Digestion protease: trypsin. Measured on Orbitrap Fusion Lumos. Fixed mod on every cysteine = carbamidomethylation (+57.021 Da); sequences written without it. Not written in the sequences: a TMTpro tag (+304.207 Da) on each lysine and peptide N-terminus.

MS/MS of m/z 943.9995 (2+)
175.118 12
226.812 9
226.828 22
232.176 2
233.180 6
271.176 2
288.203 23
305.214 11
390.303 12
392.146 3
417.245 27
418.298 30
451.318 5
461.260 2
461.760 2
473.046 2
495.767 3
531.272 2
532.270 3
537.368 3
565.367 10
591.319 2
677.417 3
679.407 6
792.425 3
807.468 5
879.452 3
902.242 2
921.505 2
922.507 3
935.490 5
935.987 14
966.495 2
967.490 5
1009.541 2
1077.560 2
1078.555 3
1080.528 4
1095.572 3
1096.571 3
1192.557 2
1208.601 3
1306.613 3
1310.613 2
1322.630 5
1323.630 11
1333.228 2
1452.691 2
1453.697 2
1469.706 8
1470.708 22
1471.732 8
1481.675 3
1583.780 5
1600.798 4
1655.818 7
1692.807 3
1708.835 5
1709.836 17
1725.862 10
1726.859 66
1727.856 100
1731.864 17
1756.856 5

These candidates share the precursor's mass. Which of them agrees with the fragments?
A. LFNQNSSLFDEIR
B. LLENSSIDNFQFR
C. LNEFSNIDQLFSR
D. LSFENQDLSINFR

The answer is A. Matched ions (b and y): 17 for A, 3 for B, 4 for C and 3 for D.

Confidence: 0.99
Peak identities: {"175.118": "y1", "271.176": "y2-NH3", "288.203": "y2", "305.214": "whole tag", "390.303": "a1", "392.146": "FDE internal", "417.245": "y3", "418.298": "b1", "532.270": "y4", "537.368": "a2", "565.367": "b2", "679.407": "b3", "792.425": "y6", "807.468": "b4", "879.452": "y7", "921.505": "b5", "935.490": "precursor-NH3^2", "966.495": "y8", "1077.560": "b7-H2O", "1078.555": "b7-NH3", "1080.528": "y9", "1095.572": "b7", "1096.571": "b7 M+1", "1208.601": "y10", "1322.630": "y11", "1469.706": "y12"}